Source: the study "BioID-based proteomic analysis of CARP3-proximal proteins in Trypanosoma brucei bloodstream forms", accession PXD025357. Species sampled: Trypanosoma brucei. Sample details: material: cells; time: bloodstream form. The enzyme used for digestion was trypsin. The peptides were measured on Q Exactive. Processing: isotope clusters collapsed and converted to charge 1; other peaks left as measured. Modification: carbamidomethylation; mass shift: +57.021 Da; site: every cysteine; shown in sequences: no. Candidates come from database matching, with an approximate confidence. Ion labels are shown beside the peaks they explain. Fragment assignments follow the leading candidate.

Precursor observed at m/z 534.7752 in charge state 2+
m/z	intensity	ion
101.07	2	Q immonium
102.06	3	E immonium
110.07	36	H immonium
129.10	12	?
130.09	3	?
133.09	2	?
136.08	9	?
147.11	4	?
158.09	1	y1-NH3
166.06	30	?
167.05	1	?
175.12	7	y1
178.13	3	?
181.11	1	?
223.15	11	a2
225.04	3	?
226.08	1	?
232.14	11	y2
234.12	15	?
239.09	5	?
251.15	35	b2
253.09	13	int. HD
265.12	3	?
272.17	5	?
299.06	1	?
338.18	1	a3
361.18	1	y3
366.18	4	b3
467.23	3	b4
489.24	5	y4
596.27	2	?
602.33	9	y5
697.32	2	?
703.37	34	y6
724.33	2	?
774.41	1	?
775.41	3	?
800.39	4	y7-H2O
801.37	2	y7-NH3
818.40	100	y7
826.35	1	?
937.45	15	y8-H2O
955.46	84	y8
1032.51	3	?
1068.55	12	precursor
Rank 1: IHDTLQEGR
Match confidence: very strong
Other candidates: n/a
Mods: none | Monoisotopic mass: 1067.5360 Da | Intensity explained: 78% | Cleavages seen: 8 of 8 | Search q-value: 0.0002 | From protein: Casein kinase I isoform 2 (CK1.2, B9VVJ6) | Location: 300-308